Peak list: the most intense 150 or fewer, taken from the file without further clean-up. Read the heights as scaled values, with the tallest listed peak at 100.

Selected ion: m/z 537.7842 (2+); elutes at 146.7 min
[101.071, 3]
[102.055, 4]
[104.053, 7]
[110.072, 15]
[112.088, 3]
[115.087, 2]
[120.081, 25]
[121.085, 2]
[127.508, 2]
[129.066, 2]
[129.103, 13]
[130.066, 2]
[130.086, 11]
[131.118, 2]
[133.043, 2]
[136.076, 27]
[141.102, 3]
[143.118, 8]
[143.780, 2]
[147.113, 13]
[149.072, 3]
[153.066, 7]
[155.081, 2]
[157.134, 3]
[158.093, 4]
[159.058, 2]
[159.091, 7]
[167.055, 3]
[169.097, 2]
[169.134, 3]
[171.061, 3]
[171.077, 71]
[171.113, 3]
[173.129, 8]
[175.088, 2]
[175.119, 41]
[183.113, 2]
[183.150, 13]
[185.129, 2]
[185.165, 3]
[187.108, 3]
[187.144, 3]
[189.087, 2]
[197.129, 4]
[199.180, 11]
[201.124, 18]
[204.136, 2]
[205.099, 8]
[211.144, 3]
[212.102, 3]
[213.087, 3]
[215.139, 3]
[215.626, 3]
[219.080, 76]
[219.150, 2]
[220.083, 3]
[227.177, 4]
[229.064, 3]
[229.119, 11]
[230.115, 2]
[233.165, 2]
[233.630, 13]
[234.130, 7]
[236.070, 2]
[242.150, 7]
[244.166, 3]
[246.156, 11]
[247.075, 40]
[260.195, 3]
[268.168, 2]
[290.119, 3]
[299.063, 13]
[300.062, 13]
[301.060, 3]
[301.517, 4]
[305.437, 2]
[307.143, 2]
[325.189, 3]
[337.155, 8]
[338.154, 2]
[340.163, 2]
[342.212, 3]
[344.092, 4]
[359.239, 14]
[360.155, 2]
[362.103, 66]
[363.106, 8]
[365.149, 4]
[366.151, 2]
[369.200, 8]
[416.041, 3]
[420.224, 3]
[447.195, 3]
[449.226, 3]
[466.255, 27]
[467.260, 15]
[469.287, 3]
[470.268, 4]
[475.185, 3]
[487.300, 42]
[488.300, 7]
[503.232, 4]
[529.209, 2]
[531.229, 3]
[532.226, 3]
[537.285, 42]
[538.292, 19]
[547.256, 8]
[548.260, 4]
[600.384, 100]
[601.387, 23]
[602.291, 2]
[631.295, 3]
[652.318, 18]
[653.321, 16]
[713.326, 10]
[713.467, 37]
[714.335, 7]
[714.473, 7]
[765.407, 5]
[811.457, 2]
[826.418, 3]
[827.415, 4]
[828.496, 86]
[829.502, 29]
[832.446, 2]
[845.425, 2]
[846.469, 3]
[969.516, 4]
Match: DMDILQLAR (99%)
Mods: none; Molecular formula: C45H79N13O15S; Precursor mass error: -0.1 ppm; Intensity explained: 52%; Bond coverage: 7 of 8; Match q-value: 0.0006
Peaks accounted for:
101.07,immonium Q
104.05,immonium M
112.09,immonium R-17
157.13,internal-LA-28
158.09,y1-17
175.12,y1
185.13,internal-LA
199.18,internal-IL-28
201.12,internal-DI-28
219.08,a2
220.08,a2 13C
227.18,internal-IL
229.06,b2-18
229.12,internal-DI
242.15,internal-LQ
246.16,y2
247.08,b2
342.21,y3-17
344.09,b3-18
359.24,y3
362.10,b3
363.11,b3 13C
447.20,a4
469.29,y4-18
470.27,y4-17
475.19,b4
487.30,y4
488.30,y4 13C
600.38,y5
601.39,y5 13C
713.47,y6
714.47,y6 13C
828.50,y7
829.50,y7 13C

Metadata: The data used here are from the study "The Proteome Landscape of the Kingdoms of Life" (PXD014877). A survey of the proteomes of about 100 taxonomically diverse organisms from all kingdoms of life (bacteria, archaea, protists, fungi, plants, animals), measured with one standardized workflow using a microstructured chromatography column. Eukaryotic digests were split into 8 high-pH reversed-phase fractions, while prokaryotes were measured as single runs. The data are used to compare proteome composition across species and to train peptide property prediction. Sample conditions: organism: Gallus gallus; fraction: high-pH fraction 7. Proteins were subjected to digestion with trypsin. Measured on Q Exactive (HCD).